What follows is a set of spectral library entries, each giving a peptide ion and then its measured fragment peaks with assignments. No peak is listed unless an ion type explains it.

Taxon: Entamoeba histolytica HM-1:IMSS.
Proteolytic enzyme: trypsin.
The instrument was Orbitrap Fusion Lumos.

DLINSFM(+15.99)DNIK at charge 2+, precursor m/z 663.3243
147.113 ... 352 <y1+>
201.124 ... 999 <a2+>
229.118 ... 640 <b2+>
374.240 ... 166 <y3+>
636.304 ... 130 <y5+>
806.402 ... 140 <y7-CH4SO+>
870.399 ... 199 <y7+>
920.443 ... 290 <y8-CH4SO+>
967.428 ... 217 <y8-NH3+>
984.443 ... 306 <y8+>
How sure: 99%

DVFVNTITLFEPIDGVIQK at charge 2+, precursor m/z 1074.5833
187.108 ... 191 <a2+>
215.103 ... 453 <b2+>
216.096 ... 104 <int. NT>
219.149 ... 151 <int. VF-CO>
242.150 ... 105 <int. IQ>
247.144 ... 151 <int. VF>
257.160 ... 97 <y2-H2O+>
258.145 ... 138 <y2-NH3+>
275.172 ... 156 <y2+>
297.156 ... 107 <int. VNT-H2O>
315.166 ... 98 <int. VNT>
326.171 ... 101 <int. PID>
361.187 ... 127 <int. FVN>
362.171 ... 796 <b3+>
388.255 ... 325 <y3+>
461.240 ... 278 <b4+>
482.261 ... 252 <int. PIDGV>
544.345 ... 601 <y5+>
595.345 ... 134 <int. PIDGVI>
658.313 ... 241 <b6-H2O+>
659.307 ... 101 <b6-NH3+>
659.377 ... 225 <y6+>
676.328 ... 193 <b6+>
771.400 ... 106 <b7-H2O+>
772.388 ... 89 <b7-NH3+>
869.509 ... 999 <y8+>
872.453 ... 109 <b8-H2O+>
873.440 ... 100 <b8-NH3+>
980.541 ... 117 <y9-H2O+>
998.549 ... 308 <y9+>
1145.620 ... 573 <y10+>
1258.704 ... 238 <y11+>
1359.751 ... 744 <y12+>
1472.836 ... 191 <y13+>
1573.894 ... 112 <y14+>
1687.928 ... 148 <y15+>
How sure: 99%